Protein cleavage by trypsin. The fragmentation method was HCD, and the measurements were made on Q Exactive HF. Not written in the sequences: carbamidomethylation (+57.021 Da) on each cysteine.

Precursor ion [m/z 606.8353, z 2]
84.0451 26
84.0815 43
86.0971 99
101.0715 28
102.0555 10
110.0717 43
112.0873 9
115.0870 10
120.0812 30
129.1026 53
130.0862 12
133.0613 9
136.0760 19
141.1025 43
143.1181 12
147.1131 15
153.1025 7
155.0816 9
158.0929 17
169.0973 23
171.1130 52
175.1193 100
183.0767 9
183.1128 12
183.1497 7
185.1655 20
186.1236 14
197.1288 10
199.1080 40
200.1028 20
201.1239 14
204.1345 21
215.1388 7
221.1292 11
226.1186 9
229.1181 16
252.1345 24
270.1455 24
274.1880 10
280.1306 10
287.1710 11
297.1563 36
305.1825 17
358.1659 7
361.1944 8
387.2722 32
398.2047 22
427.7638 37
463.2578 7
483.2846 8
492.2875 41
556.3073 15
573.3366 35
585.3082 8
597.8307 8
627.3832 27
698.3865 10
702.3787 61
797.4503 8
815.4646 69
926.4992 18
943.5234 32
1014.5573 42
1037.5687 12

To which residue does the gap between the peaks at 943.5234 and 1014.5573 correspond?
Taking the difference yields 71.0339, in agreement with alanine (A), residue mass 71.0371.

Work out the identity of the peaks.
y1 +R 175.1193, y2 +V 274.1880, y3 +I 387.2722, y5 +AD 573.3366, y5^2 287.1710, y6 +E 702.3787, y7 +I 815.4646, y8 +Q 943.5234, y9 +A 1014.5573, y10^2 +P 556.3073, b2 +TP 199.1080, b3 +A 270.1455, b4 +Q 398.2047, y1-NH3 158.0929, y7-H2O 797.4503, y8-NH3 926.4992, y8-H2O^2 463.2578, b3-H2O 252.1345, a2 171.1130, parent-H2O^2 597.8307, internal PA-CO 141.1025, internal PA 169.0973, internal AQ 200.1028, internal DI-CO 201.1239, internal DI 229.1181, internal PAQ 297.1563, E-H2O immonium 84.0451, L/I immonium 86.0971, Q immonium 101.0715, E immonium 102.0555, R-NH3 immonium 112.0873

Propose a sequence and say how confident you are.
TPAQIEADIVR, 99%

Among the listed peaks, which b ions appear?
b2, b3 and b4.

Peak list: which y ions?
y1, y2, y3, y5, y6, y7, y8, y9 and y10.